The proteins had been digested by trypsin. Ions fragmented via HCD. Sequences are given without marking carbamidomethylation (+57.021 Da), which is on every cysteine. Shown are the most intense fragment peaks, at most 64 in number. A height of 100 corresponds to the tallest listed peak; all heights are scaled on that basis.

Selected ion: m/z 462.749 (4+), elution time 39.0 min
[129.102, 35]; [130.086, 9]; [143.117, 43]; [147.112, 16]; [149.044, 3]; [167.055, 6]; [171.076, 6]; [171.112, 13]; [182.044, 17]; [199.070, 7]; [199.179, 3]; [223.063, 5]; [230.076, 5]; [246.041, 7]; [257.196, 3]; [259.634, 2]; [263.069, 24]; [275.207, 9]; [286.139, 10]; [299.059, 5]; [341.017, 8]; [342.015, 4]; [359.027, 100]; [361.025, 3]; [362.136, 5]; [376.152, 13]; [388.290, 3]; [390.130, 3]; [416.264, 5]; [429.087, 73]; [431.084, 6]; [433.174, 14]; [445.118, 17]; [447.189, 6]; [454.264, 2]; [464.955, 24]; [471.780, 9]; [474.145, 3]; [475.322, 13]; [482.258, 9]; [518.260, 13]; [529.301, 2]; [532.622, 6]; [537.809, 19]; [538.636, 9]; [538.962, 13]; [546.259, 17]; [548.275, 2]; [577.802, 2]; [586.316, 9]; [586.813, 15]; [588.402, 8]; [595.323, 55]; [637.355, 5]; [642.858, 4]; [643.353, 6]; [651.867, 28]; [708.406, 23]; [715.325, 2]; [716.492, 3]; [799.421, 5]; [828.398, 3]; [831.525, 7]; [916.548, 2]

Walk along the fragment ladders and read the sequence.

Precursor record: m/z 462.749 | charge 4+ | neutral mass 1846.967 Da.

The y series is read from the C-terminus and starts from water plus a proton (19.018):
y1 147.112: +128.094 = K
y2 275.207: +128.095 = K
y3 388.290: +113.083 = L/I
y4 475.322: +87.032 = S
y5 588.402: +113.080 = L/I
y6 716.492: +128.090 = K
y7 831.525: +115.033 = D
Taking the last y ion from MH+ leaves 1016.45 = an unassigned stretch

From the N-terminus, the b series, with one proton (1.007) as its origin:
b2 171.112: +170.105 = a gap (could be A + V, or G + L/I, in either order)
b3 286.139: +115.027 = D
b4 433.174: +147.035 = M(+15.99)
b5 546.259: +113.085 = L/I

Joining the ladders at b 546.259 and y 831.525: 471.20 = an unassigned stretch

Reading, N- to C-terminus: [gap 170.105]DM[+15.9949]L[gap 471.20]DKLSLKK (unresolved stretches are given as masses). I and L are not distinguished.

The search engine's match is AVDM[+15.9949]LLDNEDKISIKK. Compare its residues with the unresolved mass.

Gap 170.105 -> AV (170.106)
Gap 471.20 -> LDNE (471.197)
The peptide's calculated mass is 1846.971 Da.

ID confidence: secure
Explained peaks: 147.112: y1; 275.207: y2; 388.290: y3; 475.322: y4; 588.402: y5; 716.492: y6; 831.525: y7; 416.264: y7²⁺; 537.809: y9²⁺; 595.323: y10²⁺; 651.867: y11²⁺; 708.406: y12²⁺; 171.112: b2; 286.139: b3; 433.174: b4; 546.259: b5; 129.102: y1-H2O; 130.086: y1-NH3; 257.196: y2-H2O; 471.780: y8-H2O²⁺; 529.301: y9-NH3²⁺; 586.316: y10-H2O²⁺; 586.813: y10-NH3²⁺; 642.858: y11-H2O²⁺; 643.353: y11-NH3²⁺; 482.258: b5-CH4SO; 143.117: a2; 518.260: a5; 230.076: int. DN; 263.069: int. DM[+15.9949]; 362.136: int. VDM[+15.9949]; 376.152: int. DM[+15.9949]L; 474.145: int. DNED